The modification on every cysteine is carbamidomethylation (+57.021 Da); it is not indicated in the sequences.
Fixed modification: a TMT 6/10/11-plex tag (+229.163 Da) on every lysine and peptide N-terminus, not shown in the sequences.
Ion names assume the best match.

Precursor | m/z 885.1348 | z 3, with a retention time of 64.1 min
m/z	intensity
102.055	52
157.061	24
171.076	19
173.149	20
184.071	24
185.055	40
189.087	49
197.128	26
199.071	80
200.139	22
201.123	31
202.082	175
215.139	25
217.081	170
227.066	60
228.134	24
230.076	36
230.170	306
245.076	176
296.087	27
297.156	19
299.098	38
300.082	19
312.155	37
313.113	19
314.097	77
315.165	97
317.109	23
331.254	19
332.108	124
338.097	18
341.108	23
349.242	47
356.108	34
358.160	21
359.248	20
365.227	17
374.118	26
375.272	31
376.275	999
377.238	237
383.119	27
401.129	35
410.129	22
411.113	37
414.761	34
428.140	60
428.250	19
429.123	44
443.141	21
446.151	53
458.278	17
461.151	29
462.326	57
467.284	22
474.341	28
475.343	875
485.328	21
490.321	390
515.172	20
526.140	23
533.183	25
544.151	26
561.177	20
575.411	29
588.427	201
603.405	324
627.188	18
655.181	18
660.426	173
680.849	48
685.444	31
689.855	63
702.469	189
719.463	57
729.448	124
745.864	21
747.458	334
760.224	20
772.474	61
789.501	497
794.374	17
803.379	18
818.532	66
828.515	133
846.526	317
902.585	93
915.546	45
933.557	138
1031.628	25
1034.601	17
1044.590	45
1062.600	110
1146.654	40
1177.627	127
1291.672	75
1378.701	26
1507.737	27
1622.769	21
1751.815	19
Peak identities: 102.055 imm(E); 184.071 NS-H2O internal; 189.087 SE-CO internal; 199.071 SE-H2O internal; 200.139 NL-CO internal; 201.123 IS internal; 202.082 NS internal; 217.081 SE internal; 227.066 ED-H2O internal; 228.134 NL internal; 230.076 DN internal; 230.170 tag ion; 245.076 ED internal; 297.156 ISN-H2O internal; 299.098 DNS-H2O internal; 314.097 SED-H2O internal; 315.165 ISN internal; 317.109 DNS internal; 332.108 SED internal; 349.242 a(1); 356.108 EDE-H2O internal; 358.160 DEI internal; 359.248 y(1)-NH3; 374.118 EDE internal; 376.275 y(1); 377.238 b(1); 428.250 ISNL internal; 446.151 SEDN internal; 461.151 SEDE internal; 462.326 a(2); 475.343 y(2); 490.321 b(2); 575.411 a(3); 588.427 y(3); 603.405 b(3); 660.426 b(4); 685.444 y(4)-NH3; 702.469 y(4); 719.463 a(5); 729.448 b(5)-H2O; 747.458 b(5); 772.474 y(5)-NH3; 789.501 y(5); 818.532 a(6); 828.515 b(6)-H2O; 846.526 b(6); 902.585 y(6); 915.546 b(7)-H2O; 933.557 b(7); 1031.628 y(7); 1034.601 a(8); 1044.590 b(8)-H2O; 1062.600 b(8); 1146.654 y(8); 1177.627 b(9); 1291.672 b(10); 1378.701 b(11); 1507.737 b(12); 1622.769 b(13); 1751.815 b(14)
Sequences that fit:
1. FIIGSVSEDNSEDEISNLVK, 99%
Share of listed intensity explained: 88% | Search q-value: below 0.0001 | Order not shown by the fragments: none

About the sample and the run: The material is from Mus musculus. Experimental condition: material: CD4+ T cell blasts; extract: streptavidin affinity purification; mixed: p110δ-AviTag vs control pull-down, unstimulated vs TCR-stimulated. Peptides were produced with trypsin as the protease. Spectra from Q Exactive Plus, fragmentation method HCD.